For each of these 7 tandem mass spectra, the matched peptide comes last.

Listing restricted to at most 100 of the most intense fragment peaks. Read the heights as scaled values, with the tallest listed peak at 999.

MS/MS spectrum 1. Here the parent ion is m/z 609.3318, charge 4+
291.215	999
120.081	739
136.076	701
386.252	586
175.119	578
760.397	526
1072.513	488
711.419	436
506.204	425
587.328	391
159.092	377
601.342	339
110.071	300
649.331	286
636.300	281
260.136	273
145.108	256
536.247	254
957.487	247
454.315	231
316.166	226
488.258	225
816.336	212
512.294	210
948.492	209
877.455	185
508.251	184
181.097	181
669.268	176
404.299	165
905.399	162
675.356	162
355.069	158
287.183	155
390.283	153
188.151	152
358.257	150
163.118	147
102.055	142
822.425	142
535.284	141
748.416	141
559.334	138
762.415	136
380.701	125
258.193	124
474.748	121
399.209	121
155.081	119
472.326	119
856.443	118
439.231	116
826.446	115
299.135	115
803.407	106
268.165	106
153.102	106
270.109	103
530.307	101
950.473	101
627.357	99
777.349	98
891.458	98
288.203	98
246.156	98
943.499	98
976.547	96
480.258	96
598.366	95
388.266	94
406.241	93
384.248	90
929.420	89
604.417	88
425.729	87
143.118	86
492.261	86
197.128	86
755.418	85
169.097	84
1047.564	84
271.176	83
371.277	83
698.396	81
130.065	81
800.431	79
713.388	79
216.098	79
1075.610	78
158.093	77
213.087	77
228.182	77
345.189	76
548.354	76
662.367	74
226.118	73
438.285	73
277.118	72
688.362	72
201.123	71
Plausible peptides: {"[+144.1021]-INSAAFEAVVVTNTIPQEDK[+144.1021]": "99%"}
Cleavages seen: 11 of 19
Order taken from the database: N2-A4, V10-I15, P16-Q17
Marked peaks: y1 +K[+144.1021] = 291.215; y2 +D = 406.241; y3 +E = 535.284; y5 +PQ = 760.397; y5^2 = 380.701; b1 +[+144.1021]-I = 258.193; b4 +NSA = 530.307; b5 +A = 601.342; b6 +F = 748.416; b7 +E = 877.455; b8 +A = 948.492; b9 +V = 1047.564; y6-NH3 = 856.443; b4-H2O = 512.294; immonium E = 102.055; immonium F = 120.081; whole tag = 145.108

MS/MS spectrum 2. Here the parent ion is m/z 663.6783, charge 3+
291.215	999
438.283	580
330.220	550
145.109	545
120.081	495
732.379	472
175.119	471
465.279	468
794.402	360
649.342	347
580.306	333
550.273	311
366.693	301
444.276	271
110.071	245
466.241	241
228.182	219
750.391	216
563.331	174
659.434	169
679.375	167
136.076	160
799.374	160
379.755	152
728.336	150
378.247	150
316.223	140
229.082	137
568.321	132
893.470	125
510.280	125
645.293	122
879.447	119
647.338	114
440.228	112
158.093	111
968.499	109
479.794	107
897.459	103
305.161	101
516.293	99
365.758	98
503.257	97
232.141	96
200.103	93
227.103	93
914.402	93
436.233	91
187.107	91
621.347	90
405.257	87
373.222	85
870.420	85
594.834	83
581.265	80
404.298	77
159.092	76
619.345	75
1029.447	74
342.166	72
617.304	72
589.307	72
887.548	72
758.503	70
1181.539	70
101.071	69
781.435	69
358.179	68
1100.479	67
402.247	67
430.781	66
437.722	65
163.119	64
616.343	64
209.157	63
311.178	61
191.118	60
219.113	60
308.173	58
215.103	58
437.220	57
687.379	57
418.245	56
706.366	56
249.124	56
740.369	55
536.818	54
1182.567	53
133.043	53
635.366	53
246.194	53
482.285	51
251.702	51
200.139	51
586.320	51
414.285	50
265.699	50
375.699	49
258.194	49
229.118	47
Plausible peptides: {"[+144.1021]-YQNVTFAQVDVDSSK[+144.1021]": "99%"}
Cleavages seen: 14 of 14
Order taken from the database: none
Marked peaks: y1 +K[+144.1021] = 291.215; y2 +S = 378.247; y3 +S = 465.279; y4 +D = 580.306; y5 +V = 679.375; y6 +D = 794.402; y7 +V = 893.470; b1 +[+144.1021]-Y = 308.173; b2 +Q = 436.233; b3 +N = 550.273; b4 +V = 649.342; b5 +T = 750.391; b6 +F = 897.459; b7 +A = 968.499; b5-H2O = 732.379; b6-H2O = 879.447; a4 = 621.347; immonium Q = 101.071; immonium F = 120.081; immonium Y = 136.076; whole tag = 145.109

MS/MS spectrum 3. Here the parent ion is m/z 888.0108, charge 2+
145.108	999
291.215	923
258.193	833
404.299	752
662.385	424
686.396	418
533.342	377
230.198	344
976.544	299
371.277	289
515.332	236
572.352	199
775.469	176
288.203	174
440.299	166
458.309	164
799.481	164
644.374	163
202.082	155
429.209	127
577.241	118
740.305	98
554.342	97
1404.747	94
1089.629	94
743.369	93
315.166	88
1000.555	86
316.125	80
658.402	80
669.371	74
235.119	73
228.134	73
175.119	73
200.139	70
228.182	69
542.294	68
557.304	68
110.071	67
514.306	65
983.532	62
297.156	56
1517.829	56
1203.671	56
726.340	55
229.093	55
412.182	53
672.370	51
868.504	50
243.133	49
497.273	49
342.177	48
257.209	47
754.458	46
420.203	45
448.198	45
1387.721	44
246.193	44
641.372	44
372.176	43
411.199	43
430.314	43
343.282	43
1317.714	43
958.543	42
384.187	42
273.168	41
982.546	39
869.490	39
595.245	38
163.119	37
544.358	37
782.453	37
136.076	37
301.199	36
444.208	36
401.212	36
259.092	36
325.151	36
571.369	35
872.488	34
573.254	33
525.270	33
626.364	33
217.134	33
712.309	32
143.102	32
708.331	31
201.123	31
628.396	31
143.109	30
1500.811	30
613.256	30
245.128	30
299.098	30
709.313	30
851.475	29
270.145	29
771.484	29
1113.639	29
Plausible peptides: {"[+144.1021]-IISNNLSNIEELK[+144.1021]": "99%"}
Cleavages seen: 11 of 12
Order taken from the database: S7-N8
Marked peaks: y1 +K[+144.1021] = 291.215; y2 +L = 404.299; y3 +E = 533.342; y4 +E = 662.385; y5 +I = 775.469; y7 +SN = 976.544; y8 +L = 1089.629; y9 +N = 1203.671; y10 +N = 1317.714; y11 +S = 1404.747; y12 +I = 1517.829; b1 +[+144.1021]-I = 258.193; b2 +I = 371.277; b3 +S = 458.309; b4 +N = 572.352; b5 +N = 686.396; b6 +L = 799.481; b8 +SN = 1000.555; b9 +I = 1113.639; y3-H2O = 515.332; y4-H2O = 644.374; y6-NH3 = 872.488; y11-NH3 = 1387.721; y12-NH3 = 1500.811; b3-H2O = 440.299; b4-H2O = 554.342; b5-NH3 = 669.371; b6-NH3 = 782.453; b7-H2O = 868.504; b7-NH3 = 869.490; b8-H2O = 982.546; b8-NH3 = 983.532; a1 = 230.198; a2 = 343.282; a3 = 430.314; a4 = 544.358; a5 = 658.402; a6 = 771.484; int. NL-CO = 200.139; int. IS = 201.123; int. SN = 202.082; int. NL = 228.134; int. NN = 229.093; int. IE = 243.133; int. EE = 259.092; int. ISN-H2O = 297.156; int. ISN = 315.166; int. SNN = 316.125; int. NNL = 342.177; int. IEE = 372.176; int. ISNN = 429.209; int. SNIE = 444.208; whole tag = 145.108

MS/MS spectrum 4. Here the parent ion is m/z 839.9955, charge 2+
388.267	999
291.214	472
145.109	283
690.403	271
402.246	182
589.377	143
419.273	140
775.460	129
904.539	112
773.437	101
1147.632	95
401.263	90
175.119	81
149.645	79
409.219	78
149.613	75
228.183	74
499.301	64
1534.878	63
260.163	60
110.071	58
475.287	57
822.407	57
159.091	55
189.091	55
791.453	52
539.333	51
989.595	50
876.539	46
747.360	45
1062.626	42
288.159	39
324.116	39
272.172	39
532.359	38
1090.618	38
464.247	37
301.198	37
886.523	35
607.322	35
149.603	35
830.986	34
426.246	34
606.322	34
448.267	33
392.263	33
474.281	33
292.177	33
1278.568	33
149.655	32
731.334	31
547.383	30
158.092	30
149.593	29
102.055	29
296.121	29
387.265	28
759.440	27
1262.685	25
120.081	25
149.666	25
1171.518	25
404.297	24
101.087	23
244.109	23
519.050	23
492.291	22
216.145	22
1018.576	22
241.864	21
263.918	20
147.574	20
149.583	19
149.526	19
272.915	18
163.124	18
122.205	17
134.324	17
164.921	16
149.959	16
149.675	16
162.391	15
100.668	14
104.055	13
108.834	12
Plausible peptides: {"[+144.1021]-K[+144.1021]SADTLWGIQK[+144.1021]": "99%"}
Cleavages seen: 8 of 10
Order taken from the database: S2-D4
Marked peaks: y1 +K[+144.1021] = 291.214; y2 +Q = 419.273; y3 +I = 532.359; y4 +G = 589.377; y5 +W = 775.460; y7 +TL = 989.595; y10 +SAD = 1262.685; b4 = 690.403; b5 +T = 791.453; b6 +L = 904.539; b7 +W = 1090.618; b8 +G = 1147.632; y2-H2O = 401.263; y2-NH3 = 402.246; b5-H2O = 773.437; b6-H2O = 886.523; a3 = 547.383; a6 = 876.539; a7 = 1062.626; parent-H2O^2 = 830.986; immonium W = 159.091; whole tag = 145.109

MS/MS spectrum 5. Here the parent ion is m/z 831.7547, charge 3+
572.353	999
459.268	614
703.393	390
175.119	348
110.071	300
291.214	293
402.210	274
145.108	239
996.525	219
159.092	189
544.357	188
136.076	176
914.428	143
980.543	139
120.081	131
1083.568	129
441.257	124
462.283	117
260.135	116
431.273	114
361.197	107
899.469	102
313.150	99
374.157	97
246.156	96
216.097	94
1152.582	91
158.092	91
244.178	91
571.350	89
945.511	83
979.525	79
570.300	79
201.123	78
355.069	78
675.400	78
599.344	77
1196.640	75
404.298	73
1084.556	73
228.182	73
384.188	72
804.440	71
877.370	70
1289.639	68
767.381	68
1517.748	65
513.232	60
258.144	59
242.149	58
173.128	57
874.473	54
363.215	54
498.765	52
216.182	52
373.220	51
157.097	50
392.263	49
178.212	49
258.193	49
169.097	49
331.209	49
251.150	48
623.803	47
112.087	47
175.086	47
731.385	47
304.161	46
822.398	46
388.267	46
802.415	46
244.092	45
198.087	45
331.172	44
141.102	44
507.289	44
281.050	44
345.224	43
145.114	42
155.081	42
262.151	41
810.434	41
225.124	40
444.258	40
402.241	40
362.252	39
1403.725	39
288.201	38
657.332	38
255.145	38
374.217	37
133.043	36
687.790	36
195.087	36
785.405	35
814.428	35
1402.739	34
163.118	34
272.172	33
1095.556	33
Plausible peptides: {"[+144.1021]-DAAPASQEPSQALSPPAGLAEWR": "99%"}
Cleavages seen: 14 of 22
Order taken from the database: P4-A5, Q7-E8, P9-A12, G18-E21
Marked peaks: y1 +R = 175.119; y2 +W = 361.197; y6 = 731.385; y7 +A = 802.415; y8 +P = 899.469; y9 +P = 996.525; y9^2 = 498.765; y10 +S = 1083.568; y11 +L = 1196.640; b1 +[+144.1021]-D = 260.135; b2 +A = 331.172; b3 +A = 402.210; b5 +PA = 570.300; b6 +S = 657.332; b8 +QE = 914.428; y1-NH3 = 158.092; b7-H2O = 767.381; a3 = 374.217; int. AGL = 242.149; int. PSQ = 313.150; int. PASQ = 384.188; int. PPAGLA = 507.289; int. PASQE = 513.232; immonium R-NH3 = 112.087; immonium W = 159.092; whole tag = 145.108

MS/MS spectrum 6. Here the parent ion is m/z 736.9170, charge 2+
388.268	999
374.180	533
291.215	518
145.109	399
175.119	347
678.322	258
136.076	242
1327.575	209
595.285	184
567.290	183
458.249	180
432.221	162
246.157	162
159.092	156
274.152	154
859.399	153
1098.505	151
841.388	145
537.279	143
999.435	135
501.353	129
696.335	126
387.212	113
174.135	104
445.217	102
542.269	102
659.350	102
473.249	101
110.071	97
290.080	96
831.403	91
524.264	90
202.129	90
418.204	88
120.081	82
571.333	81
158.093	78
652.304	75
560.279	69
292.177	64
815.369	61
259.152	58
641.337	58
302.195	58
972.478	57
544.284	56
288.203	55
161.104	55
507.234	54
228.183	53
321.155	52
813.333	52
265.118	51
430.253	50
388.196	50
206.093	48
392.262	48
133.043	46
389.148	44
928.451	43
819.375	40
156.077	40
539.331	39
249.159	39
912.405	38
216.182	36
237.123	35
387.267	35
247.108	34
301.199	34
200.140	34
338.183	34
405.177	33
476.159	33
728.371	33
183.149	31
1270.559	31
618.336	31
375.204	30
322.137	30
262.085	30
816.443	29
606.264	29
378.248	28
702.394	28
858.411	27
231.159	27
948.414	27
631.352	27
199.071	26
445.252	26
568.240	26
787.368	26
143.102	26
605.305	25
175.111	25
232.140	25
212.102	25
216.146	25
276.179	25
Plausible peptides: {"[+144.1021]-ETGYTYILPK[+144.1021]": "99%"}
Cleavages seen: 9 of 9
Order taken from the database: none
Marked peaks: y1 +K[+144.1021] = 291.215; y2 +P = 388.268; y3 +L = 501.353; b1 +[+144.1021]-E = 274.152; b2 +T = 375.204; b3 +G = 432.221; b4 +Y = 595.285; b5 +T = 696.335; b6 +Y = 859.399; b7 +I = 972.478; b5-H2O = 678.322; b6-H2O = 841.388; a1 = 246.157; a4 = 567.290; a6 = 831.403; immonium Y = 136.076; whole tag = 145.109

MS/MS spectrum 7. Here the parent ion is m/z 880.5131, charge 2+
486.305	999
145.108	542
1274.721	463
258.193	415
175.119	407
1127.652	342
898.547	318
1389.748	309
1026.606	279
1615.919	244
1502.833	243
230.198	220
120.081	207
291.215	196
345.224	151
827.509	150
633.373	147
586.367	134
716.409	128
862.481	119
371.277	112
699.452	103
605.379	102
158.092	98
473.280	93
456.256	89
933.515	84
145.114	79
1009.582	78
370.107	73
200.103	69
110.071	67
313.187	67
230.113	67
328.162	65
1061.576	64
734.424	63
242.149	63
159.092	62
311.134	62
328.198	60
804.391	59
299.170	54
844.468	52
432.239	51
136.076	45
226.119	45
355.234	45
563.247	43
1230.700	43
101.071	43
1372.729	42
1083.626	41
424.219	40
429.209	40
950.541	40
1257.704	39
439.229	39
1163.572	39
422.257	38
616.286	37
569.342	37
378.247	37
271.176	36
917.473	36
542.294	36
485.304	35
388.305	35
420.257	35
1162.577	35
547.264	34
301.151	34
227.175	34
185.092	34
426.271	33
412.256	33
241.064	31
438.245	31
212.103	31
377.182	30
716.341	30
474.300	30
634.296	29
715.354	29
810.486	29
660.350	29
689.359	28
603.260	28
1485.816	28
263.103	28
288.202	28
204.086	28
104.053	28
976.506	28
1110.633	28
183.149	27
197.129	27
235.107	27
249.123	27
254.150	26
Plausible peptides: {"[+144.1021]-LLDFTQAQLLQGLR": "99%"}
Cleavages seen: 13 of 13
Order taken from the database: none
Marked peaks: y1 +R = 175.119; y2 +L = 288.202; y3 +G = 345.224; y4 +Q = 473.280; y5 +L = 586.367; y6 +L = 699.452; y7 +Q = 827.509; y8 +A = 898.547; y9 +Q = 1026.606; y10 +T = 1127.652; y11 +F = 1274.721; y12 +D = 1389.748; y13 +L = 1502.833; b1 +[+144.1021]-L = 258.193; b2 +L = 371.277; b3 +D = 486.305; b4 +F = 633.373; b5 +T = 734.424; b6 +Q = 862.481; b7 +A = 933.515; b8 +Q = 1061.576; y1-NH3 = 158.092; y2-NH3 = 271.176; y3-NH3 = 328.198; y4-NH3 = 456.256; y5-NH3 = 569.342; y7-NH3 = 810.486; y9-NH3 = 1009.582; y10-NH3 = 1110.633; y11-NH3 = 1257.704; y12-NH3 = 1372.729; y13-NH3 = 1485.816; b5-H2O = 716.409; b6-H2O = 844.468; a1 = 230.198; a4 = 605.379; int. QA = 200.103; int. TQ-H2O = 212.103; int. LL = 227.175; int. TQ = 230.113; int. DF-CO = 235.107; int. QL = 242.149; int. FT = 249.123; int. DF = 263.103; int. LQG = 299.170; int. TQA = 301.151; int. AQL = 313.187; int. QAQ = 328.162; int. QLL = 355.234; int. FTQ = 377.182; int. LLQG = 412.256; int. AQLL = 426.271; int. TQAQ = 429.209; immonium Q = 101.071; immonium F = 120.081; whole tag = 145.108

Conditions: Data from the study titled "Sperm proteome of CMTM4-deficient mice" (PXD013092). Organism: Mus musculus. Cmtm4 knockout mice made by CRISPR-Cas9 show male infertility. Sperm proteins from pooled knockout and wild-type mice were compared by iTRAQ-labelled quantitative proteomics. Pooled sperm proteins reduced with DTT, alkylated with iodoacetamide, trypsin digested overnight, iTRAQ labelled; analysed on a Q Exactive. The sample: material: sperm; itraq mix: Cmtm4 knockout and wild type. Digest: trypsin. Source instrument: Q Exactive.